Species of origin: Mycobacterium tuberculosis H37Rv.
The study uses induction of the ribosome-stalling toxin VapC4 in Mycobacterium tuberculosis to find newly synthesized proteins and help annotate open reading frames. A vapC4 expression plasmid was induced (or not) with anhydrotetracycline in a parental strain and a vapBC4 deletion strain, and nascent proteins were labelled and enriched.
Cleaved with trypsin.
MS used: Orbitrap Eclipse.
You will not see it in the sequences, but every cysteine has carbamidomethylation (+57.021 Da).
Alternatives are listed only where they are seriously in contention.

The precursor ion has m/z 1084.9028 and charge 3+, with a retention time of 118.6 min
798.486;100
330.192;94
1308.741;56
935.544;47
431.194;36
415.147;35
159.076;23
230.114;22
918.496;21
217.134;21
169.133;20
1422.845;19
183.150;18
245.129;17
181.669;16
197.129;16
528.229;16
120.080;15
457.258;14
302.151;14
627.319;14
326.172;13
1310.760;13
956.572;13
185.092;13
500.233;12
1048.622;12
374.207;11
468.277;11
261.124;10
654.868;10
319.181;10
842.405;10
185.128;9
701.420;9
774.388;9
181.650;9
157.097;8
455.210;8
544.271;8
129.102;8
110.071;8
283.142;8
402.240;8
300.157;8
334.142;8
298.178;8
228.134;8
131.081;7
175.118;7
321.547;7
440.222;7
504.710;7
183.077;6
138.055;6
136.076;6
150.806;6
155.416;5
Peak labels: 175.12: y1+ +R | 402.24: y3+ +IN | 701.42: y6+ +VTV | 798.49: y7+ +P | 935.54: y8+ +H | 468.28: y8++ | 1048.62: y9+ +I | 1308.74: y11+ +PY | 654.87: y11++ | 918.50: y16++ | 159.08: b2+ +TG | 230.11: b3+ +A | 842.41: b9-H2O+ | 131.08: a2+ | 298.18: internal LSP | 300.16: internal GEL | 302.15: internal PFG | 326.17: internal DLP | 334.14: internal FGE | 374.21: internal LPY | 415.15: internal PSDD | 431.19: internal PFGE | 528.23: internal PSDDL | 110.07: imm. H | 120.08: imm. F | 136.08: imm. Y
What it could be:
- TGALSPFGELTFPVPSDDLPYIHPVTVINR [90%]
Mods: none; Molecular formula: C151H230N36O44; Calculated monoisotopic mass: 3251.6867 Da; Matched intensity: 54%; Cleavages seen: 10 of 29; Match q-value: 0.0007; From protein: Uncharacterized protein (Rv0863, I6XWF9); Neutral mass: 3251.687 Da; Residues whose order the peaks leave open: T1-G2, L4-V14, P15-L19, P20-Y21, V25-V27, I28-N29